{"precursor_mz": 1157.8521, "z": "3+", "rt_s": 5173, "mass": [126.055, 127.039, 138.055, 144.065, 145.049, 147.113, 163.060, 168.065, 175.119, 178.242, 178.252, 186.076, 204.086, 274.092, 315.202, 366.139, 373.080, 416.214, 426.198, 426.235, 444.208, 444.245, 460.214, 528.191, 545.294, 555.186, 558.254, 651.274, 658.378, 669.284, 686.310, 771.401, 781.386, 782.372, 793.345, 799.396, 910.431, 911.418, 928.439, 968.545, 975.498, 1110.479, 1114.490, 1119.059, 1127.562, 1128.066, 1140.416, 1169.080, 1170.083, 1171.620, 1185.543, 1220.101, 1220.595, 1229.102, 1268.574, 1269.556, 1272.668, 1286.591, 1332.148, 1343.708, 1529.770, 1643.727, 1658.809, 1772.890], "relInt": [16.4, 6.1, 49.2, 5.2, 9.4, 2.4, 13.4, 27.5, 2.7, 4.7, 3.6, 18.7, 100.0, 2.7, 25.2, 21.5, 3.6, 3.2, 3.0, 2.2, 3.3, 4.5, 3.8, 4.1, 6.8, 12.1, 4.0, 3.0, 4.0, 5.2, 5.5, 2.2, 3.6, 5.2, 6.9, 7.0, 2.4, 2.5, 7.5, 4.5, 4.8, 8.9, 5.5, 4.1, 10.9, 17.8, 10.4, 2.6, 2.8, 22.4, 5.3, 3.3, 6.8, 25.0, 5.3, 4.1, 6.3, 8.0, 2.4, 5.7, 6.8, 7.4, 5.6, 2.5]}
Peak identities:
204.086 HexNAc oxonium
138.055 HexNAc fragment oxonium
168.065 HexNAc-2H2O oxonium
315.202 y3
1229.102 Y1^2
366.139 HexHexNAc oxonium
186.076 HexNAc-H2O oxonium
1128.066 Y0^2 iso1
1127.562 Y0^2
1286.591 b13
928.439 b9
799.396 b8
545.294 y5
686.310 b7
1114.490 b11
1268.574 b13-H2O
1185.543 b12
144.065 HexNAc fragment oxonium
782.372 b8-NH3
669.284 b7-NH3
968.545 y9
444.245 y4
1269.556 b13-NH3
528.191 Hex2HexNAc oxonium
658.378 y6
558.254 b6
781.386 b8-H2O
444.208 b5
416.214 a5
426.198 b5-H2O
911.418 b9-NH3
147.113 y1
910.431 b9-H2O
771.401 a8
426.235 y4-H2O
Interpretation: ADGTVNQIEGEATPVNLTEPAK, glycosylated (about 1216 Da of glycan, composition uncertain), taking the precursor as the M+1 isotope peak
How sure: 0.90
Precursor neutral mass: 3470.534 Da

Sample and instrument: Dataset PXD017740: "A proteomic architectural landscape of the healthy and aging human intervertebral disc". Sample source (organism): Homo sapiens. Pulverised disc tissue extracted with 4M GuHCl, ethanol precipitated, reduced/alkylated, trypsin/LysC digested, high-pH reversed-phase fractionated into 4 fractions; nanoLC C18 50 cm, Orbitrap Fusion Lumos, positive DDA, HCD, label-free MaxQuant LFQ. Sample conditions: material: intervertebral disc; extract: 4M guanidine hydrochloride extract, tryptic peptides; fraction: high pH reversed-phase fraction 2. The protease here was trypsin. Fragment spectra were generated by HCD and measured on Orbitrap Fusion Lumos.